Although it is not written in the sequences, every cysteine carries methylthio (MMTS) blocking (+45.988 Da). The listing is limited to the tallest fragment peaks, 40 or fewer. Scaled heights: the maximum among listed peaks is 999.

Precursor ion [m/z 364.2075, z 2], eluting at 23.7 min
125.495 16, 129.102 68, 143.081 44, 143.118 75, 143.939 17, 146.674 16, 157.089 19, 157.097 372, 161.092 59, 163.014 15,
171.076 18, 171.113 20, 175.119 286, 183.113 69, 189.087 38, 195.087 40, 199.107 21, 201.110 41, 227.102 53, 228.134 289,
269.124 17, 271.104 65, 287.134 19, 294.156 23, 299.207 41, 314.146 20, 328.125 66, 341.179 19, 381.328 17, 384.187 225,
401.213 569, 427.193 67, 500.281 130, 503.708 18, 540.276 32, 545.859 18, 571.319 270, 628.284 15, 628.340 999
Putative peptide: VGAVPER, probability 99%
PTMs: none; Chemical formula: C31H54N10O10; Precursor error: -2.7 ppm; Explained intensity: 81%; Backbone bonds with an ion: 5 of 6; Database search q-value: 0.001; Neutral mass: 726.400 Da; Order not shown by the fragments: P5-E6
Peak annotations:
129.10  a2
143.12  internal AV-CO
157.10  b2
171.11  internal AV
175.12  y1
199.11  internal PE-CO
227.10  internal PE
228.13  b3
287.13  y2-NH3
384.19  y3-NH3
401.21  y3
500.28  y4
571.32  y5
628.34  y6

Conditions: Species of origin: Marchantia polymorpha. Cleaved with trypsin. Note that the data were acquired on Orbitrap Exploris 480 with HCD fragmentation.